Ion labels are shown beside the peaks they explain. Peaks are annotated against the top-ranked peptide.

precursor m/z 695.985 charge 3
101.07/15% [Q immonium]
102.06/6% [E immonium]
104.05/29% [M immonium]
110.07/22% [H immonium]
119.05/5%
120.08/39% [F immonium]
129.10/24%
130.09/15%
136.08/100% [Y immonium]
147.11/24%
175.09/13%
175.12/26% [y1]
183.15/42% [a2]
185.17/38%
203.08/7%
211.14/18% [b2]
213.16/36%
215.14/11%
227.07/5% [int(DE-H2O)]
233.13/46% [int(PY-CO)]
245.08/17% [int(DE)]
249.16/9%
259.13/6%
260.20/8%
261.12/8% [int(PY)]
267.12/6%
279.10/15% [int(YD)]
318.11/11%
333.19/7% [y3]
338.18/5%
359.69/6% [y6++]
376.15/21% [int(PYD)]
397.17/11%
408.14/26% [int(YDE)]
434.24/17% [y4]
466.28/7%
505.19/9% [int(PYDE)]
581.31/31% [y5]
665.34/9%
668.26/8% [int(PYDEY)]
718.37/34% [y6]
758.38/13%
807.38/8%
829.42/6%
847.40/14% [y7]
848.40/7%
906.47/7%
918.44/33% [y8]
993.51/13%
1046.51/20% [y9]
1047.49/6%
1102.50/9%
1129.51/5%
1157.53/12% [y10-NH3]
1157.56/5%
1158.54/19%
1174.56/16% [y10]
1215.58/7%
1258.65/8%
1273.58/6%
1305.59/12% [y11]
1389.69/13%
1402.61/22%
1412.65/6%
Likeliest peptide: IPYDEYMQQAEHFTASR (0.99)
Calculated monoisotopic mass: 2084.9262 Da
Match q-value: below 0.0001
Neutral mass: 2084.933 Da
Stretches of unproven order: I1-P2, Y3-Y6, A15-S16
Further peaks fit a co-eluting peptide: IVFLPIEDNNTAYEKYR (3+, m/z 695.70): b2 213.16, y2 338.18, y3 466.28, y5 758.38, y6 829.42, y10 1273.58

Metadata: Conditions of this sample: material: cell pellet. Protease used: trypsin. Instrument | Q Exactive.